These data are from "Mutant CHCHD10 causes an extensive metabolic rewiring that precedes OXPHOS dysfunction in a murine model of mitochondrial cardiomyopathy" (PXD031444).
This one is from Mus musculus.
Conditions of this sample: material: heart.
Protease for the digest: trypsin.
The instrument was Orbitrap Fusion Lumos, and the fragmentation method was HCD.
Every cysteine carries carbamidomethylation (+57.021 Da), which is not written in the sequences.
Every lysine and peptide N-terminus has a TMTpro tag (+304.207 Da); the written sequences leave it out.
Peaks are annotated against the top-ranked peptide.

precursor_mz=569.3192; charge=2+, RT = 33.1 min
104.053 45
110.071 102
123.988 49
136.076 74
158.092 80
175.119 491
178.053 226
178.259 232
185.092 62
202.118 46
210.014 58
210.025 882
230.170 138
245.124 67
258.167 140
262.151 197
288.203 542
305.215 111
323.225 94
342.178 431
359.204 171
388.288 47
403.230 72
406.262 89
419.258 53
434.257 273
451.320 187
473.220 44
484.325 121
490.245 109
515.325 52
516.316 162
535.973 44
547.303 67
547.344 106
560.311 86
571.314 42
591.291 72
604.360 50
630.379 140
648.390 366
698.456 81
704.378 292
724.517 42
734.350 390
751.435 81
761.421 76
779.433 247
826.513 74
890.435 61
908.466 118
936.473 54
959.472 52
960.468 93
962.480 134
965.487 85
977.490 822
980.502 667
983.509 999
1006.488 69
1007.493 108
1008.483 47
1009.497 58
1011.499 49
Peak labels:
- y1, 175.12
- y2, 262.15
- y3, 359.20
- y4, 490.25
- y5, 591.29
- y6, 704.38
- b1, 434.26
- b2, 547.34
- b3, 648.39
- b4, 779.43
- y1-NH3, 158.09
- y2-NH3, 245.12
- y3-NH3, 342.18
- y4-NH3, 473.22
- b3-H2O, 630.38
- b4-H2O, 761.42
- a1, 406.26
- a4, 751.44
- parent-H2O^2, 560.31
- M immonium, 104.05
- tag ion, 305.22
Call: EITMPSR [almost certain]
Mods: only the fixed ones
Calculated mass: 1136.6184 Da
Mass error: +4.8 ppm
Explained intensity: 32%
Cleavages seen: 6 of 6
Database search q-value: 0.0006
Taxon: Mus musculus
Stretches of unproven order: none